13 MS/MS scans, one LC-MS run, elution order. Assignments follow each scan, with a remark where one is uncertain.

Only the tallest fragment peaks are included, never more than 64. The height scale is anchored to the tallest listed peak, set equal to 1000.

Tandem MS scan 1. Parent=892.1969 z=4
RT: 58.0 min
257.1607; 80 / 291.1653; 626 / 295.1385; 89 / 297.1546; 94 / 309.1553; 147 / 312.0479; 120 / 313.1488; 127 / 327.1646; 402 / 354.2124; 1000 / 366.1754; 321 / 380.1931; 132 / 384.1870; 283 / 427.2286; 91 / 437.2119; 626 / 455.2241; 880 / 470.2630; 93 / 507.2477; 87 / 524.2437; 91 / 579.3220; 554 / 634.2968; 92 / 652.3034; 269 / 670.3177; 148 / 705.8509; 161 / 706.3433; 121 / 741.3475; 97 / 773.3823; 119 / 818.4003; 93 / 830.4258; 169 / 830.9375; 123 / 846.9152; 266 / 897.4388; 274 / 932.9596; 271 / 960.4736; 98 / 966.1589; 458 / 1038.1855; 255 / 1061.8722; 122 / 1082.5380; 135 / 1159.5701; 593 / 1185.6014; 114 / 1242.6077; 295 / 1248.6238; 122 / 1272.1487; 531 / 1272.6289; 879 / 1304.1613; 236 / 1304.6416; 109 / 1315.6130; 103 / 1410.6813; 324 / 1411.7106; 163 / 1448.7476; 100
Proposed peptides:
- GSAPAASQPAGKPQPGPTTATGPQPAGPPRAEQTN[+0.9840]GSK | good
Mods: deamidation on N35; Explained intensity: 77%; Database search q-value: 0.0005
Fragment ions:
291.17: y(3)
507.25: y(5)
1185.60: y(11)
1242.61: y(12)
1410.68: y(14)
705.85: y(14)²⁺
818.40: y(16)²⁺
846.92: y(17)²⁺
897.44: y(18)²⁺
932.96: y(19)²⁺
1082.54: y(22)²⁺
1159.57: y(24)²⁺
773.38: y(24)³⁺
1272.15: y(26)²⁺
1448.75: y(30)²⁺
966.16: y(30)³⁺
313.15: b(4)
384.19: b(5)
455.22: b(6)
670.32: b(8)
1248.62: b(14)
295.14: b(4)-H2O
366.18: b(5)-H2O
437.21: b(6)-H2O
524.24: b(7)-H2O
652.30: b(8)-H2O
427.23: a(6)
257.16: internal AGK
297.15: internal QPA
327.16: internal SAPA
354.21: internal KPQ
380.19: internal PQPG
579.32: internal PAGKPQ

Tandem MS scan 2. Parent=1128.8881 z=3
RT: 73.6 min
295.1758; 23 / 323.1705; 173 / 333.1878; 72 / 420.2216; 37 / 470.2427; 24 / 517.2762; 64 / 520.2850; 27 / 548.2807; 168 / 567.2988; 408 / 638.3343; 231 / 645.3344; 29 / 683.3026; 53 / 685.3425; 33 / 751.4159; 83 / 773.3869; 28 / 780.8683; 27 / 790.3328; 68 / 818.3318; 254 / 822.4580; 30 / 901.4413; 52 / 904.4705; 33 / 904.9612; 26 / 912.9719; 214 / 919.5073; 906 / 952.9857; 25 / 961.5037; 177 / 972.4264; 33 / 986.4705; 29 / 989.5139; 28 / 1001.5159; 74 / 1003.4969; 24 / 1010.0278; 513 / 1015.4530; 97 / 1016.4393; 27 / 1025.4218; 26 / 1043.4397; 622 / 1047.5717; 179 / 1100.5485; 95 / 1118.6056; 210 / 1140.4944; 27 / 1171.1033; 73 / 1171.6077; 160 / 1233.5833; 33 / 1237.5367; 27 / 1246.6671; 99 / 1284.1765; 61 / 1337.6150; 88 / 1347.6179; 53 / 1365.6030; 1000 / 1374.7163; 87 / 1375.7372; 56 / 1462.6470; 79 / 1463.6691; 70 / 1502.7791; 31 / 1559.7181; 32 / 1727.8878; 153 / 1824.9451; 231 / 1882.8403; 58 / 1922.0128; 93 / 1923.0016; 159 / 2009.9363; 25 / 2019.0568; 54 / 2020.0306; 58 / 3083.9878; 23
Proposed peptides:
- YSEATEHPGAPPQPPPPQQQQAQPALAPHSAR via the M+1 peak | firm
Mods: none; Explained intensity: 89%; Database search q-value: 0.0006
Fragment ions:
333.19: y(3)
470.24: y(4)
567.30: y(5)
638.33: y(6)
751.42: y(7)
822.46: y(8)
919.51: y(9)
1047.57: y(10)
1118.61: y(11)
1246.67: y(12)
1374.72: y(13)
1502.78: y(14)
1727.89: y(16)
1824.95: y(17)
912.97: y(17)²⁺
1922.01: y(18)
961.50: y(18)²⁺
2019.06: y(19)
1010.03: y(19)²⁺
1171.10: y(22)²⁺
818.33: b(7)
1043.44: b(10)
1140.49: b(11)
1237.54: b(12)
1365.60: b(13)
683.30: b(13)²⁺
1462.65: b(14)
1559.72: b(15)
2009.94: b(19)
904.47: y(17)-NH3²⁺
952.99: y(18)-NH3²⁺
1001.52: y(19)-NH3²⁺
1025.42: b(10)-H2O
790.33: a(7)
1015.45: a(10)
1337.62: a(13)
323.17: internal PPQ
420.22: internal PPQP
517.28: internal PPQPP
548.28: internal PPPQQ
645.33: internal PPPPQQ
1171.61: y(22)²⁺ 13C
1923.00: y(18) 13C

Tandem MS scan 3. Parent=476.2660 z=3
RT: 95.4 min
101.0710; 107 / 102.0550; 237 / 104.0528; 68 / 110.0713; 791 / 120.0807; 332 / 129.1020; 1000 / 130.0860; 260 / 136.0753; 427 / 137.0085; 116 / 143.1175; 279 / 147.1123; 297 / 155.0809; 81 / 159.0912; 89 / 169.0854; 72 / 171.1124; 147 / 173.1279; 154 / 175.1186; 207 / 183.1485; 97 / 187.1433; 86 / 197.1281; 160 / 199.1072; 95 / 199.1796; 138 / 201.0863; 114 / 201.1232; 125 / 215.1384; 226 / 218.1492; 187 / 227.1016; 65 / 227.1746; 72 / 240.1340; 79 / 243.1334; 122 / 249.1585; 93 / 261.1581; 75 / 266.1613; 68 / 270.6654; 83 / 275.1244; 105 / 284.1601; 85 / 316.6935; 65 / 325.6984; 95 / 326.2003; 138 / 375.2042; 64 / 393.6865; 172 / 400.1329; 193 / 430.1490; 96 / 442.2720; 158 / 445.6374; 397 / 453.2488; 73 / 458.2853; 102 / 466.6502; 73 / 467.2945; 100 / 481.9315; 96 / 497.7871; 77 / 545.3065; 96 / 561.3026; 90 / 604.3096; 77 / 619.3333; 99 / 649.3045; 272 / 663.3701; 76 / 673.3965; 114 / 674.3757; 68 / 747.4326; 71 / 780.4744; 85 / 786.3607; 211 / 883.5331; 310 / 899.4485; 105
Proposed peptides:
- LSTLILHGGGTVCR | good
Mods: none; Explained intensity: 21%; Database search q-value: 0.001
Fragment ions:
175.12: y(1)
649.30: y(7)
786.36: y(8)
393.69: y(8)²⁺
899.45: y(9)
201.12: b(2)
284.16: b(3)-H2O
173.13: a(2)
110.07: imm. H

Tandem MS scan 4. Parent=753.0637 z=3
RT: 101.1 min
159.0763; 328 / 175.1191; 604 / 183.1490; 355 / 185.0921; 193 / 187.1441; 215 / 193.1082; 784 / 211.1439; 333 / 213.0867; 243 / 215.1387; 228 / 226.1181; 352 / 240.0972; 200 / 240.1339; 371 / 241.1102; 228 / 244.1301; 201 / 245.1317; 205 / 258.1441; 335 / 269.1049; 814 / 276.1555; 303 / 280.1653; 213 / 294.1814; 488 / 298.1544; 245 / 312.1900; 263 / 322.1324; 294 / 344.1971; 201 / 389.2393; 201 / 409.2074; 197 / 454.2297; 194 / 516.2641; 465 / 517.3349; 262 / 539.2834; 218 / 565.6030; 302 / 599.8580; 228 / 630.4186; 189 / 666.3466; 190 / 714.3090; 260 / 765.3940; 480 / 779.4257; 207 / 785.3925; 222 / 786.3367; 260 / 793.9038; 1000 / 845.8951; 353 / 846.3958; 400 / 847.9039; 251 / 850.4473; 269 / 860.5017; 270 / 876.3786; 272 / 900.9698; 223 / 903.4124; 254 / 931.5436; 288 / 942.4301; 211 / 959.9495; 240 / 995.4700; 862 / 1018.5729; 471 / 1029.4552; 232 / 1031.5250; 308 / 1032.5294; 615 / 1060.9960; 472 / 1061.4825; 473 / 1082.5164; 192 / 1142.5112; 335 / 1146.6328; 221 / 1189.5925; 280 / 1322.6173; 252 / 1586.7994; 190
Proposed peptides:
- TGSPLTIGPGNDQSATEIKIEK via the M+1 peak | firm
Mods: none; Explained intensity: 30%; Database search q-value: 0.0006
Fragment ions:
276.16: y(2)
389.24: y(3)
517.33: y(4)
630.42: y(5)
860.50: y(7)
931.54: y(8)
1018.57: y(9)
1146.63: y(10)
765.39: y(14)²⁺
1586.80: y(15)
793.90: y(15)²⁺
850.45: y(16)²⁺
900.97: y(17)²⁺
159.08: b(2)
258.14: y(2)-H2O
785.39: y(15)-NH3²⁺
539.28: b(6)-H2O
294.18: internal PLT-H2O
312.19: internal PLT

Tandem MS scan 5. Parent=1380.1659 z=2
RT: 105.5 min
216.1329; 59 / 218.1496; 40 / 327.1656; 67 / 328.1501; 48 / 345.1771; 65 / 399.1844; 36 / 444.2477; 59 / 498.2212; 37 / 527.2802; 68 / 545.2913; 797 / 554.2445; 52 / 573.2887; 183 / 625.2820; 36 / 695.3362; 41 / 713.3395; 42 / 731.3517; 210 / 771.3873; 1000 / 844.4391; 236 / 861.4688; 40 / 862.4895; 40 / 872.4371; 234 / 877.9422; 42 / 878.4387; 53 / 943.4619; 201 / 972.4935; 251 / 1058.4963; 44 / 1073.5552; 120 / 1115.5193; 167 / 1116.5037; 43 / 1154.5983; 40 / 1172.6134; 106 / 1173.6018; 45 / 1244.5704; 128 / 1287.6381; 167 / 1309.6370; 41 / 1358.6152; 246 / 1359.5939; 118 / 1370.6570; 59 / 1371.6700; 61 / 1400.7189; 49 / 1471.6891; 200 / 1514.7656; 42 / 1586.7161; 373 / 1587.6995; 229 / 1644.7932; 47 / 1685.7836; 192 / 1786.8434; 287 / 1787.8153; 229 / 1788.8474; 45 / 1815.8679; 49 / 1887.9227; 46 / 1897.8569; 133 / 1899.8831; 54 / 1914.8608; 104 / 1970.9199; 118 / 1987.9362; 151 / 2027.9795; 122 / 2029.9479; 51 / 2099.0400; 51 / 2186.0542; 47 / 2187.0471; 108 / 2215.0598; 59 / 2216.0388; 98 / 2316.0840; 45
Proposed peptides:
- SKEVESALQTVDLNEGDATPEPTEAK via the M+1 peak | firm
Mods: none; Explained intensity: 82%; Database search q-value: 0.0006
Fragment ions:
218.15: y(2)
545.29: y(5)
771.39: y(7)
872.44: y(8)
943.46: y(9)
1058.50: y(10)
1115.52: y(11)
1244.57: y(12)
1358.62: y(13)
1471.69: y(14)
1586.72: y(15)
1685.78: y(16)
1786.84: y(17)
1914.86: y(18)
2027.98: y(19)
2099.04: y(20)
2186.05: y(21)
216.13: b(2)
345.18: b(3)
444.25: b(4)
573.29: b(5)
731.35: b(7)
844.44: b(8)
972.49: b(9)
1073.56: b(10)
1172.61: b(11)
1287.64: b(12)
1400.72: b(13)
1514.77: b(14)
1815.87: b(17)
1987.94: b(19)
527.28: y(5)-H2O
1897.86: y(18)-NH3
327.17: b(3)-H2O
328.15: b(3)-NH3
713.34: b(7)-H2O
1154.60: b(11)-H2O
1970.92: b(19)-NH3
1370.66: precursor-H2O²⁺
399.18: internal ATPE
554.24: internal PEPTE
625.28: internal PEPTEA
2187.05: y(21) 13C

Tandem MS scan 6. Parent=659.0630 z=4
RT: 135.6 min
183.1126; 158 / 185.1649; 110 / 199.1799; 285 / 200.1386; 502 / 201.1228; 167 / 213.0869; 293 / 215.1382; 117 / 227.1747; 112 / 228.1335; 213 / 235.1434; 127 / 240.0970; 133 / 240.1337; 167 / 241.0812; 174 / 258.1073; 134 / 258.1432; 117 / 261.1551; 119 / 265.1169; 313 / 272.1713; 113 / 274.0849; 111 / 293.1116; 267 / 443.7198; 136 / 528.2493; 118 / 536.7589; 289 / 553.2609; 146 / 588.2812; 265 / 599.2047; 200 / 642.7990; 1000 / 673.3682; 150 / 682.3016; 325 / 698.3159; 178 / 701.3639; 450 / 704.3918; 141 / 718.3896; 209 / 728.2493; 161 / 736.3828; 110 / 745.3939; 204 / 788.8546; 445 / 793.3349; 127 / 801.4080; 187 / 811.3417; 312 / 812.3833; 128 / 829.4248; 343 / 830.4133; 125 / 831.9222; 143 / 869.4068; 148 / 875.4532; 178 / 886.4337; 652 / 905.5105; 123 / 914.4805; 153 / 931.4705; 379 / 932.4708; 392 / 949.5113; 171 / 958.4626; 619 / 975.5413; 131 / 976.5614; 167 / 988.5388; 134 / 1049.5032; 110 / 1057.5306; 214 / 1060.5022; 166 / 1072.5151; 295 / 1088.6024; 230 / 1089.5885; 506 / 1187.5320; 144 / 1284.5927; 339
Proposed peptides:
- KLNECLQEVYEPDWPGRDEANK | good
Mods: none; Explained intensity: 40%; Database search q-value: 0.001
Fragment ions:
261.16: y(2)
886.43: y(8)
443.72: y(8)²⁺
1072.52: y(9)
536.76: y(9)²⁺
1187.53: y(10)
1284.59: y(11)
642.80: y(11)²⁺
788.85: y(13)²⁺
588.28: b(5)
701.36: b(6)
829.42: b(7)
958.46: b(8)
1057.53: b(9)
869.41: y(8)-NH3
528.25: y(9)-NH3²⁺
698.32: y(12)-H2O²⁺
673.37: a(6)

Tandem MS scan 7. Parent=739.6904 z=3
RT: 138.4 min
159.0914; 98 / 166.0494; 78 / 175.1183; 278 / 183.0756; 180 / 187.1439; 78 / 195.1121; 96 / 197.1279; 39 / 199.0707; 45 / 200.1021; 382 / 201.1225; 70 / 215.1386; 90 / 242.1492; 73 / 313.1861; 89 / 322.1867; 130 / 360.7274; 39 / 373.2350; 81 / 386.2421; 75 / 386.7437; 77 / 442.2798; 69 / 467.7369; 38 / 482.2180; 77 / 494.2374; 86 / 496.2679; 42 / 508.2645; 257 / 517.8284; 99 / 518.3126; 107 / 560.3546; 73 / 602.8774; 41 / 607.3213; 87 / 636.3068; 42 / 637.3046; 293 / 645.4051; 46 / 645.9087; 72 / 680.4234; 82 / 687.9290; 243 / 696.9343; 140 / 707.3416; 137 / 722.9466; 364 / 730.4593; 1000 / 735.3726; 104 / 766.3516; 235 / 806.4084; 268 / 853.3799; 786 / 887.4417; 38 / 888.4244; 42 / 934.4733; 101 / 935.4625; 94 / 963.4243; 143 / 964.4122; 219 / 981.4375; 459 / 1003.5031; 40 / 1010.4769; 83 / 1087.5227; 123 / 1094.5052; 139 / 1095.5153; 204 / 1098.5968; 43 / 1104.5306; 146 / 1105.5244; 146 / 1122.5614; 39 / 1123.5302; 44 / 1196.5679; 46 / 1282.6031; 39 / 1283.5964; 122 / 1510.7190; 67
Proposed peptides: no peptide assigned

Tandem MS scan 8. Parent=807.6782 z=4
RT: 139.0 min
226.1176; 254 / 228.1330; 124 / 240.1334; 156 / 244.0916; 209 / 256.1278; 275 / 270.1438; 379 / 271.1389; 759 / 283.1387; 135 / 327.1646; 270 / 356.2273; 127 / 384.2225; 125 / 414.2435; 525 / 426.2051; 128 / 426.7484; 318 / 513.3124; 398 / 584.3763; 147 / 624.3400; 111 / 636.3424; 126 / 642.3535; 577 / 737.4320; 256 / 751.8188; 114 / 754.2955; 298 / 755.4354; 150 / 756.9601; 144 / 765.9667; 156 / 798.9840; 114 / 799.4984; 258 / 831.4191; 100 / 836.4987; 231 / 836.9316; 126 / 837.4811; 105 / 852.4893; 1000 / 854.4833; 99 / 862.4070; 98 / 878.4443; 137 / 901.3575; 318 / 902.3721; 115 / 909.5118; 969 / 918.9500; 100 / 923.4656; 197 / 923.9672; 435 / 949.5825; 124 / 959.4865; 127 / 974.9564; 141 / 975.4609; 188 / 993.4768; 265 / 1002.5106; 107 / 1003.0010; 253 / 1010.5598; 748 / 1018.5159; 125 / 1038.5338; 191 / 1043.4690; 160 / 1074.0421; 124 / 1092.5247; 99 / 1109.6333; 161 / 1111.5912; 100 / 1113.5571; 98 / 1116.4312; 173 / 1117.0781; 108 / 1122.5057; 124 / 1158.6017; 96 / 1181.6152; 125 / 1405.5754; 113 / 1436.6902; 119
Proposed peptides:
- RPTPATLVLTSDQSSPEIDEDRIPNPHLK via the M+1 peak | tentative
Fragment ions:
836.93: y(14)²⁺
923.97: y(16)²⁺
624.34: b(6)
737.43: b(7)
836.50: b(8)
949.58: b(9)

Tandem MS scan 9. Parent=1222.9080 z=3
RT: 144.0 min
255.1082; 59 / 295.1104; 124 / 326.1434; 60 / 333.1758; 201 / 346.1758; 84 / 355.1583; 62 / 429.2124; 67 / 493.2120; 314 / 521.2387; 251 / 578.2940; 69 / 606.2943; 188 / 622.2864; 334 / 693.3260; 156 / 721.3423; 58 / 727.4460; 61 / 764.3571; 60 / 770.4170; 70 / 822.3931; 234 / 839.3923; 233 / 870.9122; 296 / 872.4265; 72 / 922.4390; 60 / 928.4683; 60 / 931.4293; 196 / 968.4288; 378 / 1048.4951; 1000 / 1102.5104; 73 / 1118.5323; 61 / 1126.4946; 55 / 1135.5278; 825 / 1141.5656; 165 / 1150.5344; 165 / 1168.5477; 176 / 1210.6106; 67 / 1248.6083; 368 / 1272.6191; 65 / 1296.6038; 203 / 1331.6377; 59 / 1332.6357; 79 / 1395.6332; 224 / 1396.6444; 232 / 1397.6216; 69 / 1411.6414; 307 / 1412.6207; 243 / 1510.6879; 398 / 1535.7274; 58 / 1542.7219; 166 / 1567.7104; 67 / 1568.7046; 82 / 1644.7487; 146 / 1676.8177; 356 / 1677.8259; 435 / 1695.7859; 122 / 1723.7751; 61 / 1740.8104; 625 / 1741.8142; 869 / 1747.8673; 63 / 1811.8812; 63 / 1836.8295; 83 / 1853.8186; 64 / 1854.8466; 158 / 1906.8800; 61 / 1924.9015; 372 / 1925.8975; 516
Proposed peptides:
- GISEDSHLESLQDVGQSAAPTFM[+15.9949]ISPETVTGMGEK via the M+2 peak | firm
Mods: oxidation on M23; Explained intensity: 83%; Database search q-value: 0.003
Fragment ions:
333.18: y(3)
521.24: y(5)
622.29: y(6)
721.34: y(7)
822.39: y(8)
1048.50: y(10)
1135.53: y(11)
1248.61: y(12)
1395.63: y(13)
1542.72: y(14)
1740.81: y(16)
870.91: y(16)²⁺
1811.88: y(17)
839.39: b(8)
968.43: b(9)
1168.55: b(11)
1296.60: b(12)
1411.64: b(13)
1510.69: b(14)
1567.71: b(15)
1695.79: b(16)
1853.82: b(18)
1924.90: b(19)
1676.82: y(16)-CH4SO
1723.78: y(16)-NH3
1118.53: y(22)-H2O²⁺
1150.53: b(11)-H2O
1836.83: b(18)-NH3
1906.88: b(19)-H2O
295.11: internal FM[+15.9949]
346.18: internal PTF
493.21: internal PTFM[+15.9949]
606.29: internal PTFM[+15.9949]I
693.33: internal PTFM[+15.9949]IS
1396.64: y(13) 13C
1568.70: b(15) 13C
1677.83: y(16)-CH4SO 13C
1741.81: y(16) 13C
1925.90: b(19) 13C

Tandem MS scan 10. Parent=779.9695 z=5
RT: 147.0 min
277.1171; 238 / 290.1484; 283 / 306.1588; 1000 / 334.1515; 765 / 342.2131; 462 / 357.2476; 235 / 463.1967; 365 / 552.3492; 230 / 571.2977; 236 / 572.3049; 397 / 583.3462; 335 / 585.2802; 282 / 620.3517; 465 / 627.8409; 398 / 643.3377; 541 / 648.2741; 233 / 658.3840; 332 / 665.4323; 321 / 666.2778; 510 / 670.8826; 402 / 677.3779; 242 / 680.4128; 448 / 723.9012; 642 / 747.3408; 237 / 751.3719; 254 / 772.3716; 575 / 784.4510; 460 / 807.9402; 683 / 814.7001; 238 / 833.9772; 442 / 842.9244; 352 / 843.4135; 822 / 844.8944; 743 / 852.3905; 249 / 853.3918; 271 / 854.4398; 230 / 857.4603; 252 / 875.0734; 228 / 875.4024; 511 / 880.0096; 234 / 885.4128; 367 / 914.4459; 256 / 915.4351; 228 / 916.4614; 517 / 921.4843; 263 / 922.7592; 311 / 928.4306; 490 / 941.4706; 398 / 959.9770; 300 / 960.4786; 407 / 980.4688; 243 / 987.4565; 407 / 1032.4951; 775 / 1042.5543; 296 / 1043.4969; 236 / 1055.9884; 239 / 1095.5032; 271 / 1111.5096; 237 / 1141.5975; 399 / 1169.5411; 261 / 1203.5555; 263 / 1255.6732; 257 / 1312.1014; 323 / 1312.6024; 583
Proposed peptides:
- FAALEQPEVERRPSPHDEEEFEVEEAAEAQAEPK via the M+2 peak | good
Mods: none; Explained intensity: 21%; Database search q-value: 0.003
Fragment ions:
572.30: y(5)
643.34: y(6)
772.37: y(7)
843.41: y(8)
914.45: y(9)
1043.50: y(10)
1312.60: y(23)²⁺
875.40: y(23)³⁺
290.15: b(3)
854.44: b(15)²⁺
980.47: b(17)²⁺
1312.10: b(22)²⁺
875.07: b(22)³⁺

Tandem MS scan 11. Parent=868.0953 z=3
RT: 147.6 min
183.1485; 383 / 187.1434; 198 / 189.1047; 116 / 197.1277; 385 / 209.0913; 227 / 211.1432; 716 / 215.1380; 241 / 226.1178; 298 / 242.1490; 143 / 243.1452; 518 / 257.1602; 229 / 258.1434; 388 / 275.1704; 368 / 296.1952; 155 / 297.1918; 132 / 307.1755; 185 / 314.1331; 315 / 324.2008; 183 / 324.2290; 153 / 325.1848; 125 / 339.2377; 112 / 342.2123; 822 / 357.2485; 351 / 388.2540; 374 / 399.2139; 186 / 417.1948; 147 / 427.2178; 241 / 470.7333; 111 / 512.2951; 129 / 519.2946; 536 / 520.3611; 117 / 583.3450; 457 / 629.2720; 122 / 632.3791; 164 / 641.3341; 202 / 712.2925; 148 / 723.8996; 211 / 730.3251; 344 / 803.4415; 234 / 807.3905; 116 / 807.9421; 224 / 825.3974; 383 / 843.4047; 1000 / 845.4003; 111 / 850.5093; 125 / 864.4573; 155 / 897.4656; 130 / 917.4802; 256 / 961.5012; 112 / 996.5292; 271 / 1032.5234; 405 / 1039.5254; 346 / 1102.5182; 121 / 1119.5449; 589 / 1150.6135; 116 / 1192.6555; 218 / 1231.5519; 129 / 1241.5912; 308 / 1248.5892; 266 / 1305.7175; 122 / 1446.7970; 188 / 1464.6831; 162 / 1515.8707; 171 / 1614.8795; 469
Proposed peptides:
- LTSDPTDIPVVCLESDNGNIMIQK | firm
Mods: none; Explained intensity: 57%; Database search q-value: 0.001
Fragment ions:
275.17: y(2)
388.25: y(3)
519.29: y(4)
632.38: y(5)
803.44: y(7)
917.48: y(8)
1032.52: y(9)
1119.54: y(10)
1248.59: y(11)
1464.68: y(13)
215.14: b(2)
417.19: b(4)
730.33: b(7)
843.40: b(8)
1039.53: b(10)
1241.59: b(12)
257.16: y(2)-H2O
258.14: y(2)-NH3
1102.52: y(10)-NH3
1231.55: y(11)-NH3
197.13: b(2)-H2O
825.40: b(8)-H2O
187.14: a(2)
183.15: internal IP-CO
211.14: internal IP
242.15: internal IQ
296.20: internal PVV
314.13: internal DPT
427.22: internal PTDI
641.33: internal PVVCLE

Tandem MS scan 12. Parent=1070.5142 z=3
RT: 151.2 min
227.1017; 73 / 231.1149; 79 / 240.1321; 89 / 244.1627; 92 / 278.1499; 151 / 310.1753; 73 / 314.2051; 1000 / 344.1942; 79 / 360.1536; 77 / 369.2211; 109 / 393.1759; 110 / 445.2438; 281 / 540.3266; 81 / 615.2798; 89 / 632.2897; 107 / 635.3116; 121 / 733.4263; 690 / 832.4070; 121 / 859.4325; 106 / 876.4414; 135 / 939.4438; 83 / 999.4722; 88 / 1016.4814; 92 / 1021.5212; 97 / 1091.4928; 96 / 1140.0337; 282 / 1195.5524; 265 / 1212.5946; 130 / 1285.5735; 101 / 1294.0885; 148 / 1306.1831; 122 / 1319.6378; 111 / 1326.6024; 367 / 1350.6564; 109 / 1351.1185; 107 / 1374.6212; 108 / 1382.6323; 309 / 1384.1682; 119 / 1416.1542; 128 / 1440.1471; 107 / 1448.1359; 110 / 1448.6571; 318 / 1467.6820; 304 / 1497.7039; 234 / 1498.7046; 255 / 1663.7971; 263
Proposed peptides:
- TLVMLDEQGEQLERIEEGM[+15.9949]DQINKDMK via the M+1 peak | good
Mods: oxidation on M19; Explained intensity: 42%; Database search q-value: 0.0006
Fragment ions:
278.15: y(2)
393.18: y(3)
635.31: y(5)
876.44: y(7)
1195.55: y(10)
1140.03: y(19)²⁺
1382.63: y(23)²⁺
1448.14: y(24)²⁺
1497.70: y(25)²⁺
314.21: b(3)
445.24: b(4)
859.43: y(7)-NH3
1416.15: y(24)-CH4SO²⁺
540.33: b(5)-H2O
360.15: internal MLD

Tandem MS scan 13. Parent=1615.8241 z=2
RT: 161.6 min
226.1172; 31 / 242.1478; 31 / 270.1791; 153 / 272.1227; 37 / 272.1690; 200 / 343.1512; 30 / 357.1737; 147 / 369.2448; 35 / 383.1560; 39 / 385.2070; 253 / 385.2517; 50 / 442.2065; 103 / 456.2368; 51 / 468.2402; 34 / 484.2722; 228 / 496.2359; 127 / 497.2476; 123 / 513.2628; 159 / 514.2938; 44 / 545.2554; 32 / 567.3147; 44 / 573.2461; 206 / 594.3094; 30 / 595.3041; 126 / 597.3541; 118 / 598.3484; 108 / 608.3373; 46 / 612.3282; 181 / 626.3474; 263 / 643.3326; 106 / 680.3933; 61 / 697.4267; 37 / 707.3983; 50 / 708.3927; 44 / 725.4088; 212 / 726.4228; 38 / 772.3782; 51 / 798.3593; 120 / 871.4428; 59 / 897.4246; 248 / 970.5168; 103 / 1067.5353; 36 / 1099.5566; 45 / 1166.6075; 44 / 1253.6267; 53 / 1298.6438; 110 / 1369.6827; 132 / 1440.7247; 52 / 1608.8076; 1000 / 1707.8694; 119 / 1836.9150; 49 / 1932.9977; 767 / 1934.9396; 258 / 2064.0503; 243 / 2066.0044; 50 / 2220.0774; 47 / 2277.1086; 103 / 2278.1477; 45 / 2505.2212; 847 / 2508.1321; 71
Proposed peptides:
- IQDVGLVPMGGVMPGAVPAAAAQEVVEEEIPR via the M+1 peak | firm
Mods: none; Explained intensity: 76%; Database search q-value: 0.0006
Fragment ions:
272.17: y(2)
385.25: y(3)
514.29: y(4)
643.33: y(5)
772.38: y(6)
871.44: y(7)
970.52: y(8)
1099.56: y(9)
1298.64: y(11)
1369.68: y(12)
1440.72: y(13)
1608.81: y(15)
1707.87: y(16)
1933.00: y(19)
2064.05: y(20)
2220.08: y(22)
2277.11: y(23)
2505.22: y(25)
242.15: b(2)
357.17: b(3)
456.24: b(4)
513.26: b(5)
626.35: b(6)
725.41: b(7)
1067.54: b(11)
1166.61: b(12)
496.24: b(5)-NH3
608.34: b(6)-H2O
707.40: b(7)-H2O
708.39: b(7)-NH3
598.35: a(6)
226.12: internal PGA
270.18: internal VGL
272.12: internal DVG
369.24: internal VGLV
385.21: internal DVGL
442.21: internal PMGGV
573.25: internal PMGGVM

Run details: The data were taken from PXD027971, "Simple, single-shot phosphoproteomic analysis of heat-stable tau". The study covers Macaca mulatta and Rattus norvegicus. The proteins were cleaved with trypsin. Mass spectrometer: Q Exactive.